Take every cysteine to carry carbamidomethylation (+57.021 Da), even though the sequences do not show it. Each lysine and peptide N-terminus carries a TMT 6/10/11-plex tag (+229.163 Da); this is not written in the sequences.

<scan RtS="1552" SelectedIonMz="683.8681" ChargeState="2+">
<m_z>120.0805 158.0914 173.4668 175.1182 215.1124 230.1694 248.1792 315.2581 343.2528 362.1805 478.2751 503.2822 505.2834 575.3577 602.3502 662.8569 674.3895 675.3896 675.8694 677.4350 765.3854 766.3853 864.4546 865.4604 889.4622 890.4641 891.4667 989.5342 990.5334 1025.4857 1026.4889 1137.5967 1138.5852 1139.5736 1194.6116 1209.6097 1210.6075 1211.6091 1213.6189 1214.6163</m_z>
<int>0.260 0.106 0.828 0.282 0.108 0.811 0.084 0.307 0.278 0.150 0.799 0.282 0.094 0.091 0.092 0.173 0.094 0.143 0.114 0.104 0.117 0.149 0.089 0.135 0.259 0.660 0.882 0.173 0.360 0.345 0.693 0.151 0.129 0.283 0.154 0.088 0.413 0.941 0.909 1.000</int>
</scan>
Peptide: ICVATDVFGR
Confidence: 99%
Chemical formula: C57[13C]4H100N15[15N]O17S
Bond coverage: 5 of 9
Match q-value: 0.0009
Source protein: ATP-dependent RNA helicase SUB2 (CTHT_0012740, G0S189)
Protein's organism: Chaetomium thermophilum
Fragment annotation: 120.0805 Imm-F, 158.0914 y1-NH3, 175.1182 y1, 215.1124 y2-NH3, 230.1694 whole tag, 315.2581 a1, 343.2528 b1, 362.1805 y3-NH3, 478.2751 y4, 503.2822 b2, 602.3502 b3, 765.3854 y7, 864.4546 y8, 889.4622 b6

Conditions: Sample from Thermochaetoides thermophila. Recorded for this sample: strain: CGMCC 3.17990; material: mycelium; medium: CCM medium; time: 3 days growth; temperature: 30, 50 and 55 °C mixed in one TMT set; fraction: 17. Digest: trypsin. Instrument: Q Exactive Plus; fragmentation: HCD.